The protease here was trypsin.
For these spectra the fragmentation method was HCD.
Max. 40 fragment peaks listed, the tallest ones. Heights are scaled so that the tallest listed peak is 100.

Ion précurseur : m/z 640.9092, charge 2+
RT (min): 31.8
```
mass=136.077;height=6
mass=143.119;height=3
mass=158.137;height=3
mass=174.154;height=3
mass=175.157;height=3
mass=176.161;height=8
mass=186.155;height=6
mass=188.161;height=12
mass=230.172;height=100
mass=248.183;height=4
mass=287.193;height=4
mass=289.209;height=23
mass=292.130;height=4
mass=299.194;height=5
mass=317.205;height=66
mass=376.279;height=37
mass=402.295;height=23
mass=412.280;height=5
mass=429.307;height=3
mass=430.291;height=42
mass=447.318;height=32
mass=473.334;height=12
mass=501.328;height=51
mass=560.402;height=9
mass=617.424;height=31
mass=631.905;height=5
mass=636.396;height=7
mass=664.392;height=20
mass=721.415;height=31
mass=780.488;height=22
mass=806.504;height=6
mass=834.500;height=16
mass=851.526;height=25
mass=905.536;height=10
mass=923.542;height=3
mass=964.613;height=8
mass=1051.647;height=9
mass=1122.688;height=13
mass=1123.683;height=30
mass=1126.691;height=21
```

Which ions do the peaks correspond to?
- y1 +K[TMT6plex], 376.279
- y2 +A, 447.318
- y3 +I, 560.402
- y4 +G, 617.424
- y5 +Y, 780.488
- y6 +A, 851.526
- y7 +I, 964.613
- b1 +[TMT6plex]-S, 317.205
- b2 +I, 430.291
- b3 +A, 501.328
- b4 +Y, 664.392
- b5 +G, 721.415
- b6 +I, 834.500
- b7 +A, 905.536
- y2-H2O, 429.307
- b2-H2O, 412.280
- a1, 289.209
- a2, 402.295
- a3, 473.334
- a4, 636.396
- a6, 806.504
- precursor-H2O²⁺, 631.905
- internal-AYG, 292.130
- imm. Y, 136.077
- cleaved tag, 230.172

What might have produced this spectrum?
- [TMT6plex]-SIAYGIAK[TMT6plex] 0.99